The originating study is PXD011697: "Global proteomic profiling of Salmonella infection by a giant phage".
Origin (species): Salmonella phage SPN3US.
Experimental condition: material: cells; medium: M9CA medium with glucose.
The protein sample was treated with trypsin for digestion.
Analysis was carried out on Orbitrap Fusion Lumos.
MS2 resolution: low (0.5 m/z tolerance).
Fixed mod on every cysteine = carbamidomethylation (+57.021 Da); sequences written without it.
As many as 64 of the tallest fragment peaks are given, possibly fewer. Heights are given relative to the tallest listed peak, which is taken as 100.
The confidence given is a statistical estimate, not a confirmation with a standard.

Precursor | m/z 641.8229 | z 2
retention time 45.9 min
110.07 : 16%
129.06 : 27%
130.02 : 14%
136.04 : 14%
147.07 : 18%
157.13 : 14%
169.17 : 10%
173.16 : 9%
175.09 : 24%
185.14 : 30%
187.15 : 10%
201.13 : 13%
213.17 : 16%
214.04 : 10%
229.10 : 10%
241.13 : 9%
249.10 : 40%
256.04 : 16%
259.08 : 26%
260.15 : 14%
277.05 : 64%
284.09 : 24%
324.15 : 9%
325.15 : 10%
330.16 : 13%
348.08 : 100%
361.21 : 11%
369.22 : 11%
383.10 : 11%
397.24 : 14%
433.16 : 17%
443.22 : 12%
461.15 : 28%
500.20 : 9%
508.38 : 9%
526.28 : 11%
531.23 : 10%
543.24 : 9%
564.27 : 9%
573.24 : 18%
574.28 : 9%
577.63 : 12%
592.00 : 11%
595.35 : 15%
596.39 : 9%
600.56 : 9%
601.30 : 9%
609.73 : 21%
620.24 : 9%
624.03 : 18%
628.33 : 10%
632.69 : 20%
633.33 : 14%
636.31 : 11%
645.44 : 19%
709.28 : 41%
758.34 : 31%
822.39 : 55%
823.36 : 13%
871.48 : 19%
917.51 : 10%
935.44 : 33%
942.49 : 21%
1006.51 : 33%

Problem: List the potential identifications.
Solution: M[Oxidation]EAIINSM[Oxidation]TLK - 99%

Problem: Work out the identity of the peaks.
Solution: 129.06 -> y1-H2O+ | 147.07 -> y1+ | 249.10 -> a2+ | 259.08 -> b2-H2O+ | 260.15 -> y2+ | 277.05 -> b2+ | 330.16 -> b3-H2O+ | 348.08 -> b3+ | 361.21 -> y3+ | 433.16 -> a4+ | 443.22 -> b4-H2O+ | 461.15 -> b4+ | 508.38 -> y4+ | 595.35 -> y5+ | 632.69 -> parent-H2O++ | 709.28 -> y6+ | 758.34 -> b7-NH3+ | 822.39 -> y7+ | 823.36 -> y7+ isotope | 917.51 -> y8-H2O+ | 935.44 -> y8+ | 1006.51 -> y9+

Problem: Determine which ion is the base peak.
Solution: The peak at m/z 348.08 belongs to b3+, i.e. the first 3 residues (MEA), charge 1+.